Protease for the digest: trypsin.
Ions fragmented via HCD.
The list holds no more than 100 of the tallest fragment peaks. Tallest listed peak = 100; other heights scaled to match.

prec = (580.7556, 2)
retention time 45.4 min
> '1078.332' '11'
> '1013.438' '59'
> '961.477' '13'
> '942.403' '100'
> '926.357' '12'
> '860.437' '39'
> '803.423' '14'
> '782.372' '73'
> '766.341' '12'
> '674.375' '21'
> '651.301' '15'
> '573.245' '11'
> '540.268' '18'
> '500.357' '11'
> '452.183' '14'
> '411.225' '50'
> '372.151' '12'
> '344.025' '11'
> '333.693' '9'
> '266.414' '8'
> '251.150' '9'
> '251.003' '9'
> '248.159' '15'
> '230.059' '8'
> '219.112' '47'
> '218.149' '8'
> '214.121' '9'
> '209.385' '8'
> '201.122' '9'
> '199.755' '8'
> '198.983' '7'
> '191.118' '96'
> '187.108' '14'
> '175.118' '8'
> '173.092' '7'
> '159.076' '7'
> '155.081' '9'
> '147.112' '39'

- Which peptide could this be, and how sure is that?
    FAC[Carbamidomethyl]NQEYTK - almost certain

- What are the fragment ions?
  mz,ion
147.112,y(1)
191.118,a(2)
219.112,b(2)
248.159,y(2)
372.151,NQE internal
411.225,y(3)
540.268,y(4)
651.301,y(5)-NH3
782.372,y(6)
942.403,y(7)
1013.438,y(8)

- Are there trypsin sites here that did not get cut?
  None.